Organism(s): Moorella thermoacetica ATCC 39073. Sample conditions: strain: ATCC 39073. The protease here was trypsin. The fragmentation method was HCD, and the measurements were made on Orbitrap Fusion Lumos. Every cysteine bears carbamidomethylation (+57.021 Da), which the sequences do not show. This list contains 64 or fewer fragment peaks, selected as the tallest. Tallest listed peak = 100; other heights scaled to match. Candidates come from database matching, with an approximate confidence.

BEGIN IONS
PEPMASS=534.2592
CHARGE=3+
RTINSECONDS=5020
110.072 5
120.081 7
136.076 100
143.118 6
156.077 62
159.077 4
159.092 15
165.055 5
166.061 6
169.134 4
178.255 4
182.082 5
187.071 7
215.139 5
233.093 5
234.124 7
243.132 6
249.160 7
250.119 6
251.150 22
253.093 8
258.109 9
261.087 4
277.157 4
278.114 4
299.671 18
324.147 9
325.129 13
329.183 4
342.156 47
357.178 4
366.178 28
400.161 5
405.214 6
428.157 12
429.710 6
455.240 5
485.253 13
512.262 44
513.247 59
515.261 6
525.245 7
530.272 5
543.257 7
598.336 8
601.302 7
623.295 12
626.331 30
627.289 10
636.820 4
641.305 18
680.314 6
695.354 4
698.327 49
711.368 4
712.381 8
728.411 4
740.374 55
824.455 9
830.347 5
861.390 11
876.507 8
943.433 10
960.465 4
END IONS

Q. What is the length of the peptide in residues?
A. 13 amino acid residues.

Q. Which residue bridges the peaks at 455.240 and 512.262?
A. Taking the difference yields 57.022, in agreement with glycine (G), residue mass 57.021.

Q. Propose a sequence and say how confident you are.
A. IHDFINYGEGLWH (0.99)

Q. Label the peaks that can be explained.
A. 110.07 = Imm-H | 120.08 = Imm-F | 136.08 = Imm-Y | 156.08 = y1+ | 159.08 = internal-GE-CO | 159.09 = Imm-W | 187.07 = internal-GE | 250.12 = internal-NY-CO | 251.15 = b2+ | 253.09 = internal-HD | 278.11 = internal-NY | 324.15 = y2-H2O+ | 342.16 = y2+ | 357.18 = internal-GEGL | 366.18 = b3+ | 400.16 = internal-HDF | 455.24 = y3+ | 485.25 = a4+ | 512.26 = y4+ | 513.25 = b4+ | 598.34 = a5+ | 623.30 = y5-H2O+ | 626.33 = b5+ | 641.31 = y5+ | 680.31 = y6-H2O+ | 698.33 = y6+ | 712.38 = a6+ | 740.37 = b6+ | 861.39 = y7+ | 943.43 = b8-NH3+ | 960.47 = b8+